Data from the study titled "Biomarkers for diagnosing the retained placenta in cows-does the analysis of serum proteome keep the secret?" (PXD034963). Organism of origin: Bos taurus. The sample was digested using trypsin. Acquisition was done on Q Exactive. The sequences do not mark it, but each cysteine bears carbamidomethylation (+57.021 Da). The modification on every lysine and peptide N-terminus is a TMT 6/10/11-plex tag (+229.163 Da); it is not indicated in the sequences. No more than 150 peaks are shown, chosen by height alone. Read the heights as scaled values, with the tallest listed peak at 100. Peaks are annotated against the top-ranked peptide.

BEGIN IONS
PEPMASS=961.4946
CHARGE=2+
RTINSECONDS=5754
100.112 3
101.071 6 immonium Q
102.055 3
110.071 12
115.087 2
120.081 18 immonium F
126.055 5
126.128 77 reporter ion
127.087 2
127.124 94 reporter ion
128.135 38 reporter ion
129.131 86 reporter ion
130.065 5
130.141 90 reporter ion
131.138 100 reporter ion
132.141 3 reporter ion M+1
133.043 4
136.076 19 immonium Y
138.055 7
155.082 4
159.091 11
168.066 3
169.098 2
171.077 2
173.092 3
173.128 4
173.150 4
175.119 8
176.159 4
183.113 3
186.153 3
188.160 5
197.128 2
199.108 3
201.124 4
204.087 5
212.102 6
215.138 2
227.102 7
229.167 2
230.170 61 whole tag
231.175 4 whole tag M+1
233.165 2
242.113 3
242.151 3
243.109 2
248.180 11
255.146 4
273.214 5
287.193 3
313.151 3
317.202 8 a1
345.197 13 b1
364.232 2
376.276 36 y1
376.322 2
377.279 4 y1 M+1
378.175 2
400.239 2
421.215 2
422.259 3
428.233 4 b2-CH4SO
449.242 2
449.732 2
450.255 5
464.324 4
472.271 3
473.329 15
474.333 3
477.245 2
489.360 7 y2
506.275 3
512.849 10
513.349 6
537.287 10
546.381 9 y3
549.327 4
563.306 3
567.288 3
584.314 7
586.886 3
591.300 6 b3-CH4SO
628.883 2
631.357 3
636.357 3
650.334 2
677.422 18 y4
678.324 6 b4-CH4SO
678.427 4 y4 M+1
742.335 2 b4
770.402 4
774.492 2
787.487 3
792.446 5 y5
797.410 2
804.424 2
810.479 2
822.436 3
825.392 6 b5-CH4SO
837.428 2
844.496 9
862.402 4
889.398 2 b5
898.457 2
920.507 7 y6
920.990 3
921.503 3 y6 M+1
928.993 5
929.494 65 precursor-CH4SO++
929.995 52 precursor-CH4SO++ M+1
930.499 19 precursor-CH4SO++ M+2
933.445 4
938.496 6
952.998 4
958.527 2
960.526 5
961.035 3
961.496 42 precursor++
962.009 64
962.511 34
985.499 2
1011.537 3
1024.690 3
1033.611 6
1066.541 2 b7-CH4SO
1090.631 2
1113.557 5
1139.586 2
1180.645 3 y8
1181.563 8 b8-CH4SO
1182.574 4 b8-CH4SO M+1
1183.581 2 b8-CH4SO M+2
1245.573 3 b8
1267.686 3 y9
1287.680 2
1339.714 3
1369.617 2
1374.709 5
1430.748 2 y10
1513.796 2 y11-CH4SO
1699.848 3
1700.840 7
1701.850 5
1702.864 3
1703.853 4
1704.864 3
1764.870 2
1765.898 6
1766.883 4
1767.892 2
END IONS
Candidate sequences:
1) DM[Oxidation]YSFLQDMGLK: secure
Precursor mass error: +0.8 ppm | Explained intensity: 64% | Bond coverage: 11 of 11 | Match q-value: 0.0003